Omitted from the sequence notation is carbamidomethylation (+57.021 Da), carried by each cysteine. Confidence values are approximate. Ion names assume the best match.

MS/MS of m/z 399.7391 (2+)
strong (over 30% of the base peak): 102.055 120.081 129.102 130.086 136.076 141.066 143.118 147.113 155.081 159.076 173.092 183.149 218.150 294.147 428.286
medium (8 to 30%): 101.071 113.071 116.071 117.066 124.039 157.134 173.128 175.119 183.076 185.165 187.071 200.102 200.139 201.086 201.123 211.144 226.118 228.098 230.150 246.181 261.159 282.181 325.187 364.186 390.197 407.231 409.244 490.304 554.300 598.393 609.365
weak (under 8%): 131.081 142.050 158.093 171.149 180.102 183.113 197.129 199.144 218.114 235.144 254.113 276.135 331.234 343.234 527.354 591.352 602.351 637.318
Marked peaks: y1 +K at 147.113; y2 +A at 218.150; y3 +I at 331.234; y4 +P at 428.286; y5 +V at 527.354; y6 +A at 598.393; b2 +EA at 201.086; y1-H2O at 129.102; y1-NH3 at 130.086; y2-H2O at 200.139; y2-NH3 at 201.123; b2-H2O at 183.076; b3-H2O at 254.113; a1 at 102.055; a2 at 173.092; int PIA at 282.181
Match: EAAVPIAK
Est. probability: 99%
Mods: none | Calculated mass: 797.4647 Da | Share of listed intensity explained: 41% | Bonds covered: 6 of 7 | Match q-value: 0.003 | Source protein: Carbamoyl phosphate synthase arginine-specific large chain, chloroplastic (D9Q98_008071, A0A9D4YTS2) | Location: 1039-1046 | Taxon: Chlorella vulgaris | Neutral mass: 797.464 Da | Residues the ladder does not order: E1-A2

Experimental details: Sample source (organism): Chlorella vulgaris. Sample conditions: material: whole cells; treatment: spark discharge; extract: pellet; time: directly processed. Peptides were generated by digestion with trypsin. Mass spectrometer: Q Exactive. Fragmentation method: HCD.